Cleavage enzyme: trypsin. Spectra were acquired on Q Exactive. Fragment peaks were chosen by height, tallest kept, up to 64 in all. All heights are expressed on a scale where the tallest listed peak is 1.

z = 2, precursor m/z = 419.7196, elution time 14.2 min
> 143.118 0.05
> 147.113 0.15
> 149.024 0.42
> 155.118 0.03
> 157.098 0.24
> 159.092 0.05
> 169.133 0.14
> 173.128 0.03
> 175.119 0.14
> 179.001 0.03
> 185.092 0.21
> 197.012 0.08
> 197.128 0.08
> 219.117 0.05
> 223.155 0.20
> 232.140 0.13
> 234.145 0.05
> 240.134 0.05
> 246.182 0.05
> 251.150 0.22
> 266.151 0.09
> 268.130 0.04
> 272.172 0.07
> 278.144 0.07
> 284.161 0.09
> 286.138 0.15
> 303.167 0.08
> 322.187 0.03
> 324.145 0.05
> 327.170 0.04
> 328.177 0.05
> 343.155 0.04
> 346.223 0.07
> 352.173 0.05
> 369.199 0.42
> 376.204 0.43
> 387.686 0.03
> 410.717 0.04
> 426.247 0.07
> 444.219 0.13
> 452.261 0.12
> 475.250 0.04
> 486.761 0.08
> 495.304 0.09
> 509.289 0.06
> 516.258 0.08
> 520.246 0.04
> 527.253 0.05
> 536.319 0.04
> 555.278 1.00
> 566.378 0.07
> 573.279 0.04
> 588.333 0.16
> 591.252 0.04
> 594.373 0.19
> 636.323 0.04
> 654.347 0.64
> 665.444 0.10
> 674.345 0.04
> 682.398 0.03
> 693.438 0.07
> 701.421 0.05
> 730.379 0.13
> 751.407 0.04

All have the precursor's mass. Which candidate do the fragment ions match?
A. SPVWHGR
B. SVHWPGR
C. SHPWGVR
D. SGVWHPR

It is A, SPVWHGR. A count of matched b and y ions gives 10 for A, 4 for B, 3 for C and 4 for D.

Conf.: high
Fragment assignments:
157.098 a2
159.092 imm W
169.133 internal PV-CO
175.119 y1
185.092 b2
197.128 internal PV
232.140 y2
266.151 b3-H2O
278.144 y4++
284.161 b3
324.145 internal WH
352.173 y3-NH3
369.199 y3
376.204 y6++
410.717 parent-H2O++
555.278 y4
654.347 y5
751.407 y6